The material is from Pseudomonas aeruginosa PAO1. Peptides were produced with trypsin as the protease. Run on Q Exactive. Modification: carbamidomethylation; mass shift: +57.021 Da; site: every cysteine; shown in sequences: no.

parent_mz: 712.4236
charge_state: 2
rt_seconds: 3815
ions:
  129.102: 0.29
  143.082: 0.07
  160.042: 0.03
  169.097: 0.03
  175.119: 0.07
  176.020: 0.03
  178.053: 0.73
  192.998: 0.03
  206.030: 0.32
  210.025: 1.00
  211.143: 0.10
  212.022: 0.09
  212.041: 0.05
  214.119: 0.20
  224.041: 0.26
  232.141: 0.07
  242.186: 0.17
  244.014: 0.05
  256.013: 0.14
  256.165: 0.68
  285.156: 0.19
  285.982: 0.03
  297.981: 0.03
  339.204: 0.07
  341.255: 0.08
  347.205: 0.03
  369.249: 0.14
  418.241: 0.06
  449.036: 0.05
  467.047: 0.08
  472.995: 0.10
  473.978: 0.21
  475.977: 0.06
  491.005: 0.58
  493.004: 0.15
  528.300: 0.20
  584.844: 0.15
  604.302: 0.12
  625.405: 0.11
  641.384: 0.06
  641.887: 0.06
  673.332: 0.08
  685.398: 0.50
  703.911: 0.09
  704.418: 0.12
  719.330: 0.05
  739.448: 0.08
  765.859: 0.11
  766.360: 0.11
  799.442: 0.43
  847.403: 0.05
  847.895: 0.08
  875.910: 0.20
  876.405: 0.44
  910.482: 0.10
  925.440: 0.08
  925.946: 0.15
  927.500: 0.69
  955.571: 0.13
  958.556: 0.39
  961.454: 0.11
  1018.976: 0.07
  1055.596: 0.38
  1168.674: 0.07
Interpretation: AALLKQNPGLAATR [0.99]
Formula: C62H110N20O18
Calculated mass: 1422.8307 Da
Precursor error: +1.4 ppm
Bond coverage: 9 of 13
Precursor neutral mass: 1422.833 Da
Residues the ladder does not order: P8-L10, A12-T13
Peak labels: 175.12 = y1, 347.21 = y3, 418.24 = y4, 685.40 = y7, 799.44 = y8, 927.50 = y9, 1055.60 = y10, 528.30 = y10²⁺, 1168.67 = y11, 584.84 = y11²⁺, 641.38 = y12²⁺, 143.08 = b2, 256.17 = b3, 369.25 = b4, 625.41 = b6, 739.45 = b7, 910.48 = y9-NH3, 341.26 = a4, 703.91 = precursor-NH3²⁺, 339.20 = internal PGLA, 641.89 = y12²⁺ 13C, 704.42 = precursor-NH3²⁺ 13C